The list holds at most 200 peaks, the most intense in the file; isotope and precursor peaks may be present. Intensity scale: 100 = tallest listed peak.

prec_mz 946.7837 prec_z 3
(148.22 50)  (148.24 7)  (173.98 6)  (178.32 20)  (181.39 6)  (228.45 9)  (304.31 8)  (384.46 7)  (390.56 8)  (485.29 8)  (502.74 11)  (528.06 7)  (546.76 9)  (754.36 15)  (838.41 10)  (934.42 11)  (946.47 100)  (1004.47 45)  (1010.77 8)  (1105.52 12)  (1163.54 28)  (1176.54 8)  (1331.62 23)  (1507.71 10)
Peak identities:
ion	m/z
y12	1004.47
y12 2+	502.74
y13	1105.52
y14	1176.54
y17	1507.71
y17 2+	754.36
y19 2+	838.41
b10	934.42
b12 2+	546.76
b13	1163.54
b15	1331.62
Proposed peptide: RPGSSGTGAYTGAPAPFSATPSGAASGASGSR (0.60)
Precursor neutral mass: 2837.329 Da

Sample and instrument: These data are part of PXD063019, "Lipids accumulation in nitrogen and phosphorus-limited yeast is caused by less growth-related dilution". Organisms in this study: Yarrowia lipolytica and Rhodotorula toruloides. Experimental condition: strain: IFO0880; material: cells; method: label-free data-dependent acquisition, Orbitrap Fusion Lumos. Proteins were digested with trypsin. Peptides were fragmented with HCD.